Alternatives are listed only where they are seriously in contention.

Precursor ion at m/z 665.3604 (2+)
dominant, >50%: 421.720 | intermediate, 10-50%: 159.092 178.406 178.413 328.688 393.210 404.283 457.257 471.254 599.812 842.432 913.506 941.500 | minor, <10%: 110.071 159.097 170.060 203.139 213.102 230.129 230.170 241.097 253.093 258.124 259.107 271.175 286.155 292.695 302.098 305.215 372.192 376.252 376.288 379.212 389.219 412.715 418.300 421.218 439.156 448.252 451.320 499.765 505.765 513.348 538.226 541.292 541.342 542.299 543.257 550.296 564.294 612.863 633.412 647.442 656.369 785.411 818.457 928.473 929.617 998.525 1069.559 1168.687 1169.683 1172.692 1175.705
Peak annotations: 203.139 is y2 +AL, 389.219 is y3 +W, 404.283 is b1 +(+304.21)-V, 541.342 is b2 +H, 656.369 is b3 +D, 785.411 is b4 +E, 393.210 is b4²⁺, 842.432 is b5 +G, 421.720 is b5²⁺, 941.500 is b6 +V, 471.254 is b6²⁺, 564.294 is b7²⁺ +W, 599.812 is b8²⁺ +A, 412.715 is b5-H2O²⁺, 376.288 is a1, 513.348 is a2, 913.506 is a6, 230.129 is int(WA-CO), 253.093 is int(HD), 258.124 is int(WA), 286.155 is int(VW), 302.098 is int(DEG), 439.156 is int(HDEG), 110.071 is immonium H, 159.092 is immonium W, 305.215 is cleaved tag
Call: (+304.21)-VHDEGVWAL [0.99]
Theoretical neutral mass: 1328.7049 Da
Mass error: +1.0 ppm
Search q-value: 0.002
Protein: WD repeat-containing protein 48 (WDR48, Q8TAF3)
Species: Homo sapiens
Residues the ladder does not order: none

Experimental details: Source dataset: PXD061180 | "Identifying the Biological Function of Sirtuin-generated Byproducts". Species: Homo sapiens. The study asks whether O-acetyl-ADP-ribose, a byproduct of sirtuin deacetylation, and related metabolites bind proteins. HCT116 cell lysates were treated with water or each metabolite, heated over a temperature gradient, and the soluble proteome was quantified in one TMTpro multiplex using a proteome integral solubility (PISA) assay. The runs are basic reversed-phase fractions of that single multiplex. Sample conditions: strain: HCT116; material: cell lysate; extract: soluble fraction after 48-58 °C heat gradient; multiplexed treatments: water control, O-acetyl-ADP-ribose, ADP-ribose, nicotinamide, NAD, AMP (1 mM each). The peptides result from digestion with trypsin. Setup: Orbitrap Fusion Lumos, HCD.